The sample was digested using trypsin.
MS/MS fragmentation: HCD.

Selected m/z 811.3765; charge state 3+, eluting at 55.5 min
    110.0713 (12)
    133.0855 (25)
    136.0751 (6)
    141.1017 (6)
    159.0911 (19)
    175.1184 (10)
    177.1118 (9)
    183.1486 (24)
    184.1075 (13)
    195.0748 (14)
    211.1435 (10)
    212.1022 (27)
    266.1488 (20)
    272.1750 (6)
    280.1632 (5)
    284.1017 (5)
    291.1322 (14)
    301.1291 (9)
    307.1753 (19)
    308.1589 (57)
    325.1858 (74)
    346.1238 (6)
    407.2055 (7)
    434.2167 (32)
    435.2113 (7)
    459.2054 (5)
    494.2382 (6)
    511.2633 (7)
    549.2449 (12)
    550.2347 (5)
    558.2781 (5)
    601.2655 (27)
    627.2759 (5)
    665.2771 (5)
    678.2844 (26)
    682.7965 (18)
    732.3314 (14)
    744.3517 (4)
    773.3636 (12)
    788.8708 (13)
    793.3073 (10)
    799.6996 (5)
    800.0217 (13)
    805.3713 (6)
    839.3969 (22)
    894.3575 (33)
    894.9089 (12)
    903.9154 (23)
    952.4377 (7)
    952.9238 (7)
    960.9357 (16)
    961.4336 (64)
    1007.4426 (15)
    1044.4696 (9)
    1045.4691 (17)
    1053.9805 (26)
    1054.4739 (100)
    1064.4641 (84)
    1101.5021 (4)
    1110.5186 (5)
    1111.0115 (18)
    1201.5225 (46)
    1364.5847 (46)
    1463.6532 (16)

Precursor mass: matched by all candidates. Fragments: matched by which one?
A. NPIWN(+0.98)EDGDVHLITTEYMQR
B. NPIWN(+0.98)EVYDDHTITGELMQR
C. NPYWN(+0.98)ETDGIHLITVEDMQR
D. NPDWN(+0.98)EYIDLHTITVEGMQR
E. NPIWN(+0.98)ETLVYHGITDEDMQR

Option: E; peptide: NPIWN(+0.98)ETLVYHGITDEDMQR. Tally of matched b and y ions: 10 for A, 10 for B, 6 for C, 4 for D and 23 for E.

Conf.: 99%
Interpreted peaks: 175.1184 = y1 | 434.2167 = y3 | 549.2449 = y4 | 678.2844 = y5 | 793.3073 = y6 | 894.3575 = y7 | 1007.4426 = y8 | 1064.4641 = y9 | 1201.5225 = y10 | 601.2655 = y10²⁺ | 1364.5847 = y11 | 682.7965 = y11²⁺ | 1463.6532 = y12 | 732.3314 = y12²⁺ | 788.8708 = y13²⁺ | 839.3969 = y14²⁺ | 903.9154 = y15²⁺ | 961.4336 = y16²⁺ | 1054.4739 = y17²⁺ | 1111.0115 = y18²⁺ | 773.3636 = y19³⁺ | 212.1022 = b2 | 325.1858 = b3 | 511.2633 = b4 | 894.9089 = y15-H2O²⁺ | 952.9238 = y16-NH3²⁺ | 1045.4691 = y17-H2O²⁺ | 195.0748 = b2-NH3 | 307.1753 = b3-H2O | 308.1589 = b3-NH3 | 494.2382 = b4-NH3 | 952.4377 = b8-NH3 | 184.1075 = a2 | 805.3713 = parent-H2O³⁺ | 183.1486 = internal PI-CO | 211.1435 = internal PI | 301.1291 = internal YH | 346.1238 = internal N(+0.98)ET | 459.2054 = internal N(+0.98)ETL | 110.0713 = imm(H) | 136.0751 = imm(Y) | 159.0911 = imm(W)